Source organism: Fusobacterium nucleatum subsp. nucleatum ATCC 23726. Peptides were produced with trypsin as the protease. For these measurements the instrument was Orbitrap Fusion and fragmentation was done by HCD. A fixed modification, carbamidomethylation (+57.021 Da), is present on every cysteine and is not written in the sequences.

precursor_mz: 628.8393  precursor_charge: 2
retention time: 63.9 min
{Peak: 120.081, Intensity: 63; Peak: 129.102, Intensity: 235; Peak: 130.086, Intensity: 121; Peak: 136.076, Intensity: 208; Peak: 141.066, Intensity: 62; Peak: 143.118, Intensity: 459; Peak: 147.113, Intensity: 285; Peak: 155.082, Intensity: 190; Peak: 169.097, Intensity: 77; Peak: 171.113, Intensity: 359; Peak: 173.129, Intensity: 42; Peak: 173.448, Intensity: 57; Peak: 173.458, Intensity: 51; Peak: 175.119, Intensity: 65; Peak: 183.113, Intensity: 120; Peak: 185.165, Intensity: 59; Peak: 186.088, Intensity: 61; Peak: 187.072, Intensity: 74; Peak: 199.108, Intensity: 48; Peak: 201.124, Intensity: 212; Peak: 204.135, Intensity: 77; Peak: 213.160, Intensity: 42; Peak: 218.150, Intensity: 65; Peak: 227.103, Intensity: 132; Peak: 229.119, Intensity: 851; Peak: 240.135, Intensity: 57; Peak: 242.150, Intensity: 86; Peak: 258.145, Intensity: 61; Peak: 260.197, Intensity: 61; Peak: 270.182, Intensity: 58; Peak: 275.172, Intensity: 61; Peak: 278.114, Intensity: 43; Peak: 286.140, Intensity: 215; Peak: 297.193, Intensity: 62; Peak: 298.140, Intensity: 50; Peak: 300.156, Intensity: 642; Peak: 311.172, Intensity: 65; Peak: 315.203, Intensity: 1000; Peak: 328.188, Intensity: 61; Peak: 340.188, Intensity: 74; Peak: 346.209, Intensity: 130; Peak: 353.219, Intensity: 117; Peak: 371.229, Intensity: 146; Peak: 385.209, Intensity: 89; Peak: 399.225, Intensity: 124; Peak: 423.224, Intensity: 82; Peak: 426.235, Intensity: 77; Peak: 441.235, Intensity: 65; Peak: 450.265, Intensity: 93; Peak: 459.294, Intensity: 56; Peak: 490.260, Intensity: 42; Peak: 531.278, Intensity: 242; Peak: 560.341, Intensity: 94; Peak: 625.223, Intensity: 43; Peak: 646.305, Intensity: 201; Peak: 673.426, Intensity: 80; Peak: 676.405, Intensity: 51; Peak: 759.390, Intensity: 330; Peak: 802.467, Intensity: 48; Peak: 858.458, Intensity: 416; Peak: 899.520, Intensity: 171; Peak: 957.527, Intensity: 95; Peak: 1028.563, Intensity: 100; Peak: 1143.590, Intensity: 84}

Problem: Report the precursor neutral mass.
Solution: The expression (m/z − 1.00728) × 2 evaluates to 1255.664 Da.

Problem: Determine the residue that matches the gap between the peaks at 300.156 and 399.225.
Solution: Here the gap is 99.069, a match for valine (V) with its residue mass of 99.068.

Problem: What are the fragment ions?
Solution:
147.113: y(1) +K
218.150: y(2) +A
315.203: y(3) +P
531.278: y(5) +SE
646.305: y(6) +D
759.390: y(7) +L
858.458: y(8) +V
957.527: y(9) +V
1028.563: y(10) +A
1143.590: y(11) +D
229.119: b(2) +ID
300.156: b(3) +A
399.225: b(4) +V
129.102: y(1)-H2O
130.086: y(1)-NH3
297.193: y(3)-H2O
426.235: y(4)-H2O
201.124: a(2)
371.229: a(4)
169.097: int PA
185.165: int VL-CO
187.072: int DA
199.108: int EP-CO
213.160: int VL
227.103: int EP
270.182: int AVV
286.140: int DAV
298.140: int EPA
328.188: int VLD
385.209: int DAVV

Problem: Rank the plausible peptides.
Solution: IDAVVLDSEPAK [99%]
Probable co-eluting peptide: AVANPELTIAAGK/2 at m/z 627.86, with b(2) 171.113, y(2) 204.135, b(3) 242.150, y(3) 275.172, y(4) 346.209, y(5) 459.294, y(6) 560.341, y(7) 673.426, y(8) 802.467, y(9) 899.520